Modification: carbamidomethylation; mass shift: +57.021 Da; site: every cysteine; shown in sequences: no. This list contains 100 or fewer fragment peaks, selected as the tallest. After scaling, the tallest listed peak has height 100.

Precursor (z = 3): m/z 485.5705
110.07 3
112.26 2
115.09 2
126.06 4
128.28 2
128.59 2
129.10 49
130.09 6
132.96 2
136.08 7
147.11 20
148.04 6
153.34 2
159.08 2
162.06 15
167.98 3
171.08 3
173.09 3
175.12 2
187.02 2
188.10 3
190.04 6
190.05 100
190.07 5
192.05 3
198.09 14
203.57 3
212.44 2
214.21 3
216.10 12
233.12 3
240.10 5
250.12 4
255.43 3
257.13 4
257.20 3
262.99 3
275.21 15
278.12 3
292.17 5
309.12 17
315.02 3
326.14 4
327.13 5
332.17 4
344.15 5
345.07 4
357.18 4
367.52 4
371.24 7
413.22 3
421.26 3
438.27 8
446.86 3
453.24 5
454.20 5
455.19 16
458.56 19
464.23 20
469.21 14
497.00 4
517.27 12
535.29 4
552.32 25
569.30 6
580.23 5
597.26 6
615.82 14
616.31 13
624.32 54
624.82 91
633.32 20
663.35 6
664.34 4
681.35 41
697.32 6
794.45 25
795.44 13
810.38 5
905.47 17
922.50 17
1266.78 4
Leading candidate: (ac)-M(ox)QSQQLENYKK (confidence 99%)
Formula: C61H99N17O22S | Monoisotopic mass: 1453.6871 Da | Bonds covered: 9 of 10 | Observed mass: 1453.690 Da | Stretches of unproven order: S3-Q4
Fragment matches: 129.10 -> y1-H2O | 130.09 -> y1-NH3 | 136.08 -> imm Y | 147.11 -> y1 | 162.06 -> a1 | 188.10 -> int QS-CO | 190.05 -> b1 | 198.09 -> int QS-H2O | 216.10 -> int QS | 257.13 -> int QQ | 257.20 -> y2-H2O | 275.21 -> y2 | 292.17 -> int YK | 326.14 -> int QSQ-H2O | 332.17 -> y5-H2O++ | 344.15 -> int QSQ | 357.18 -> int LEN | 438.27 -> y3 | 453.24 -> y7-NH3++ | 464.23 -> precursor-CH4SO+++ | 469.21 -> b4-CH4SO | 517.27 -> y8-NH3++ | 535.29 -> y4-NH3 | 552.32 -> y4 | 569.30 -> y9++ | 597.26 -> b5-CH4SO | 624.32 -> y10-H2O++ | 624.82 -> y10-NH3++ | 633.32 -> y10++ | 663.35 -> y5-H2O | 664.34 -> y5-NH3 | 681.35 -> y5 | 794.45 -> y6 | 905.47 -> y7-NH3 | 922.50 -> y7

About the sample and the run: Sample species: Homo sapiens. Fragmentation used: HCD.